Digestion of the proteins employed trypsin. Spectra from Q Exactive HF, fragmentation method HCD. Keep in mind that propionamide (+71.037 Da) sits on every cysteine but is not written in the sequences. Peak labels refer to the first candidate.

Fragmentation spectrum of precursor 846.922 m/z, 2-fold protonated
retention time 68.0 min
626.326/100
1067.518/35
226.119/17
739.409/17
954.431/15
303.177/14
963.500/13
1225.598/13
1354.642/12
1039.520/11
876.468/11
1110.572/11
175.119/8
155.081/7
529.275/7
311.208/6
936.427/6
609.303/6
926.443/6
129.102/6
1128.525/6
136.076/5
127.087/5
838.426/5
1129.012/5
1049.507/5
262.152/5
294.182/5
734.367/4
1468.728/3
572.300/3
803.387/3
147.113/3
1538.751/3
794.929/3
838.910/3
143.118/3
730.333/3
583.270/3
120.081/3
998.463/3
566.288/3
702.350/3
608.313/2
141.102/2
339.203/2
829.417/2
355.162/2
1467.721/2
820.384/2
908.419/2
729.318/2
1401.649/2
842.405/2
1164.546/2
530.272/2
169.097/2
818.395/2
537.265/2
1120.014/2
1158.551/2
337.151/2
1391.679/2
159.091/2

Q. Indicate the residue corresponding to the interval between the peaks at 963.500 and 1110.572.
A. Peak-to-peak difference 147.072; matches phenylalanine (F), residue mass 147.068.

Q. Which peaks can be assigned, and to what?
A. imm F 120.081; a2 127.087; internal-PA-CO 141.102; b2 155.081; internal-PA 169.097; y1 175.119; b3 226.119; y2 303.177; a4 311.208; internal-PEQ-H2O 337.151; b4 339.203; internal-PEQ 355.162; y4 529.275; b6 583.270; y5-H2O 608.313; y5-NH3 609.303; y5 626.326; a7 702.350; b7 730.333; y12^2 734.367; y6 739.409; y7 876.468; b9-H2O 936.427; b9 954.431; y8 963.500; a10 1039.520; b10-H2O 1049.507; b10 1067.518; y9 1110.572; y10 1225.598; y11 1354.642; y12 1467.721; y12+i 1468.728; y13 1538.751

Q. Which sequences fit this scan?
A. GPALEDFSHLPPEQR
How sure: 0.99

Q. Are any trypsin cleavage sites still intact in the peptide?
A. No missed cleavages.